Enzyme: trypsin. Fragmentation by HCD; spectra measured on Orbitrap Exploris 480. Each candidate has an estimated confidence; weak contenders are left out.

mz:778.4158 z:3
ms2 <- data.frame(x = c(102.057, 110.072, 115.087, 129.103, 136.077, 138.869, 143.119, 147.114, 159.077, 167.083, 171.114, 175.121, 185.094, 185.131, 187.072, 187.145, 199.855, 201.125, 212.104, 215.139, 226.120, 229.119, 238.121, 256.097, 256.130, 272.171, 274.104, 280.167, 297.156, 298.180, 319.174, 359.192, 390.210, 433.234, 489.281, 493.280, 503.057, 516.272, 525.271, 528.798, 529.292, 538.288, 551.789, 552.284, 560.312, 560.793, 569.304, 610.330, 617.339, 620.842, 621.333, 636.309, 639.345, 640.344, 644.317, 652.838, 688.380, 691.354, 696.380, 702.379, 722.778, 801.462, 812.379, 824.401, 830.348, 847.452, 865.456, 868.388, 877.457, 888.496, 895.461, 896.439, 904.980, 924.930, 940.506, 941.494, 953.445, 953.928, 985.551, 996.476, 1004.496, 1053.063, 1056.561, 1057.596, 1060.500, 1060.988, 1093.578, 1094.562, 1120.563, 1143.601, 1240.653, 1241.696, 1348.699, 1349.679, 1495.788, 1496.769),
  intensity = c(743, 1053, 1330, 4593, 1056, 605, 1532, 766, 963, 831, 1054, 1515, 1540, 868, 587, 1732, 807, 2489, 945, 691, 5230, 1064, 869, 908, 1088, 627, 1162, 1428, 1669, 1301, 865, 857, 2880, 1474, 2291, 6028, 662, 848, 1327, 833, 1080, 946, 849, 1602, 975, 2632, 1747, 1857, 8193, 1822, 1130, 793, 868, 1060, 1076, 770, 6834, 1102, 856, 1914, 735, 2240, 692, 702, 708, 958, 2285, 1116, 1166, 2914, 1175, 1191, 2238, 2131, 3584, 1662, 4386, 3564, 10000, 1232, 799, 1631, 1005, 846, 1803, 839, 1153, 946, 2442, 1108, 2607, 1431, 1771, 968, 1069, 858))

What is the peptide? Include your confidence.
DLPQAGGAKPSAPSAPSLAGAVAGSR, probability 99%

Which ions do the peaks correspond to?
143.119 is internal AV-CO, 159.077 is internal SA, 167.083 is internal PS-H2O, 171.114 is internal AV, 175.121 is y1, 185.094 is internal PS, 185.131 is internal LA, 201.125 is a2, 226.120 is internal PQ, 229.119 is b2, 238.121 is internal PSA-H2O, 256.130 is internal PSA, 297.156 is internal PQA, 298.180 is a3, 319.174 is y3, 390.210 is y4, 489.281 is y5, 493.280 is y11++, 525.271 is b5, 528.798 is y12++, 538.288 is b12-H2O++, 560.312 is y6, 617.339 is y7, 620.842 is y14++, 688.380 is y8, 691.354 is y16-NH3++, 702.379 is y24+++, 801.462 is y9, 888.496 is y10, 904.980 is y21++, 940.506 is y22++, 985.551 is y11, 1053.063 is y24++, 1056.561 is y12, 1093.578 is b12, 1143.601 is y13, 1240.653 is y14, 1348.699 is b15, 1495.788 is y17